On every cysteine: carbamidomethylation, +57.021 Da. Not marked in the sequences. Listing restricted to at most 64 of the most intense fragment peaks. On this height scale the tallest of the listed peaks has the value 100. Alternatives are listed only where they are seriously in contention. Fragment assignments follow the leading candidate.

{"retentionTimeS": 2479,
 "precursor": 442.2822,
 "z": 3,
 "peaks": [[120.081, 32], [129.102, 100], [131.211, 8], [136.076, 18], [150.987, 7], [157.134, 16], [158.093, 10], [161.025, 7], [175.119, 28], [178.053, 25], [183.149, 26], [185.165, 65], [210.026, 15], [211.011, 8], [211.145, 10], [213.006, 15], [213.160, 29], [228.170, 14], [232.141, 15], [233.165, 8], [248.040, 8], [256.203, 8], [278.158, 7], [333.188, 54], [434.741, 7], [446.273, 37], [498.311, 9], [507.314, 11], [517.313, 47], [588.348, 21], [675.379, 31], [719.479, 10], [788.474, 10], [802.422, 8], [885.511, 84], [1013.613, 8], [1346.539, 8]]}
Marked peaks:
* 885.511 = y9
* 185.165 = a2
* 333.188 = y3
* 517.313 = y5
* 446.273 = y4
* 675.379 = y7
* 213.160 = b2
* 175.119 = y1
* 183.149 = internal PL-CO
* 588.348 = y6
* 232.141 = y2
* 228.170 = internal VK
* 507.314 = y10^2
* 719.479 = b7-H2O
* 211.145 = internal PL
* 158.093 = y1-NH3
* 1013.613 = y10
Best match: VLVKPLSAALTGR (prob. 99%)
Elemental formula: C60H109N17O16
Precursor error: +0.7 ppm
Bonds covered: 10 of 12
Order not shown by the fragments: V1-L2, P5-L6

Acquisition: The digesting enzyme was trypsin. Run on Q Exactive, fragmented with HCD.